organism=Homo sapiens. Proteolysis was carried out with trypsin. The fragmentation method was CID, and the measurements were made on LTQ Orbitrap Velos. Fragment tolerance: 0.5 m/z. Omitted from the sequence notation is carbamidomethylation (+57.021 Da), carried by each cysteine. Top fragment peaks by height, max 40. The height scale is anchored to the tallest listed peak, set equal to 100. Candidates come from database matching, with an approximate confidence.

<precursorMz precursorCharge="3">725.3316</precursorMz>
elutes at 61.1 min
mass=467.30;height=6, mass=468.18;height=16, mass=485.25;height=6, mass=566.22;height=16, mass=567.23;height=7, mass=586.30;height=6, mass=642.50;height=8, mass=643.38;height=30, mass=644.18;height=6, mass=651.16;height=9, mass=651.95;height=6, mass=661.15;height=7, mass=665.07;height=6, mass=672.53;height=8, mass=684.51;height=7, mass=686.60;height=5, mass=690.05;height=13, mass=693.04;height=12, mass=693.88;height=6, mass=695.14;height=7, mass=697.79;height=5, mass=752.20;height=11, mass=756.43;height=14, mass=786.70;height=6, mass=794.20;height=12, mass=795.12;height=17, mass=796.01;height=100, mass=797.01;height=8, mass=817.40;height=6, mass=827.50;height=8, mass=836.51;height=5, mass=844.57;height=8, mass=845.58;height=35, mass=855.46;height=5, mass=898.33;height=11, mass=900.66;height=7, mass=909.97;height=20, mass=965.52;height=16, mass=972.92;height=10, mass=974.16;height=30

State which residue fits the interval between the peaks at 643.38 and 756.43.
Gap: 113.05 | Match: leucine or isoleucine (L/I) | Residue mass: 113.08

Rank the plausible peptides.
QVQEVSSDGGCEAALGTHYR[Label:13C(6)15N(4)]
Chance of being right: 0.99

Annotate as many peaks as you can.
468.18 is b4-NH3 or y3-NH3; 586.30 is y4; 643.38 is y5; 644.18 is y5 M+1; 651.16 is y12++; 752.20 is y14++; 756.43 is y6; 795.12 is b16++; 796.01 is y15++; 827.50 is y7; 845.58 is y16++ or b17++; 855.46 is b8-H2O; 898.33 is y8; 909.97 is y17++; 974.16 is y18++

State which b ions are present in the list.
b16.

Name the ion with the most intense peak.
The ion y15++ accounts for m/z 796.01: the last 15 residues (SSDGGCEAALGTHYR), charge 2+.

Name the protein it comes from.
FERM domain-containing protein 8 (FRMD8, Q9BZ67), residues 236 to 255.

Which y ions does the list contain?
y4, y5, y6, y7, y8, y12, y14, y15, y17 and y18.